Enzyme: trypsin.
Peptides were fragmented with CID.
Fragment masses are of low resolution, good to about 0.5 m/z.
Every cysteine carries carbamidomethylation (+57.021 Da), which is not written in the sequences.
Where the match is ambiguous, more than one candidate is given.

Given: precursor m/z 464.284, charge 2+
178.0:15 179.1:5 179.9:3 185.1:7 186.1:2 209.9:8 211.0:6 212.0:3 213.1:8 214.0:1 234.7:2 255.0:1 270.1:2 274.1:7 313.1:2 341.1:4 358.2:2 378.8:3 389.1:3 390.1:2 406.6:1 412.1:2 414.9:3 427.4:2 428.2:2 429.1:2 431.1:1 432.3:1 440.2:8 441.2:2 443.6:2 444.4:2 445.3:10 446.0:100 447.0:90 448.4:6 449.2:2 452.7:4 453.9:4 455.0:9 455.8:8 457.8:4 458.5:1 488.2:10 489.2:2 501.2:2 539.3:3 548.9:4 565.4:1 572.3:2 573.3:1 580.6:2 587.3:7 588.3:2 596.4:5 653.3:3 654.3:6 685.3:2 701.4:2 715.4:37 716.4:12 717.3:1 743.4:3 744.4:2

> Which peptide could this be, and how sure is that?
VIGAVVDVR
Certainty: near certain, 99%
Could also be: none close

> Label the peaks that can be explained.
185.1 [a_2], 213.1 [b_2], 274.1 [y_2], 313.1 [a_4], 341.1 [b_4], 358.2 [y_7^2+], 389.1 [y_3], 440.2 [b_5], 441.2 [b_5 iso1], 455.0 [prec-H2O^2+], 488.2 [y_4], 489.2 [y_4 iso1], 539.3 [b_6], 587.3 [y_5], 588.3 [y_5 iso1], 654.3 [b_7], 715.4 [y_7], 716.4 [y_7 iso1]

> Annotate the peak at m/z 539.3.
Identity of m/z 539.3: b_6 - the first 6 residues (VIGAVV), charge 1+.

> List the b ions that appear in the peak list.
b2, b4, b5, b6 and b7.